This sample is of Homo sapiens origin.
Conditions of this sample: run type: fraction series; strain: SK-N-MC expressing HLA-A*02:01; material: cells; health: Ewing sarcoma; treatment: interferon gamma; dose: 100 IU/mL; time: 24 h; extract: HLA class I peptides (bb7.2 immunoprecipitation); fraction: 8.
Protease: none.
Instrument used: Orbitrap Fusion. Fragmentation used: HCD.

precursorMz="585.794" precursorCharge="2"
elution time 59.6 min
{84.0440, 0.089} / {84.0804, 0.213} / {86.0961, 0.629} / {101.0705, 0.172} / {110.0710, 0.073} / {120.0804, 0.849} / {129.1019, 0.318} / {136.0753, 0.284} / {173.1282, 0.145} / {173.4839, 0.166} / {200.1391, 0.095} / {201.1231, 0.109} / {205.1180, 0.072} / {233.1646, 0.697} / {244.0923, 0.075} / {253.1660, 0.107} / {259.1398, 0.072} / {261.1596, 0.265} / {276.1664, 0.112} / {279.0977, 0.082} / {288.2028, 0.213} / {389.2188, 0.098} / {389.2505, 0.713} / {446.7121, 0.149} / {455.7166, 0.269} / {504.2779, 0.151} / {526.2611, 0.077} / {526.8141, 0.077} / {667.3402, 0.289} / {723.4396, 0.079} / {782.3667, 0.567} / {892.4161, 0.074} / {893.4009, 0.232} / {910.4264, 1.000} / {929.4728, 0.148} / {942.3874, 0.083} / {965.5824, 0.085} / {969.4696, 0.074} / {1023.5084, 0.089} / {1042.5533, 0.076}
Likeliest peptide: FLQDYDIRT (firm, 99%)
Mods: none | Calculated monoisotopic mass: 1169.5717 Da | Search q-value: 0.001 | Protein's organism: Homo sapiens | Stretches of unproven order: none
Interpreted peaks: 276.17 [y2]; 389.25 [y3]; 504.28 [y4]; 667.34 [y5]; 782.37 [y6]; 910.43 [y7]; 455.72 [y7++]; 1023.51 [y8]; 261.16 [b2]; 389.22 [b3]; 526.26 [b8++]; 259.14 [y2-NH3]; 892.42 [y7-H2O]; 893.40 [y7-NH3]; 446.71 [y7-H2O++]; 233.16 [a2]; 244.09 [int(QD)]; 279.10 [int(DY)]; 84.04 [imm. Q-NH3]; 86.10 [imm. L/I]; 101.07 [imm. Q]; 120.08 [imm. F]; 136.08 [imm. Y]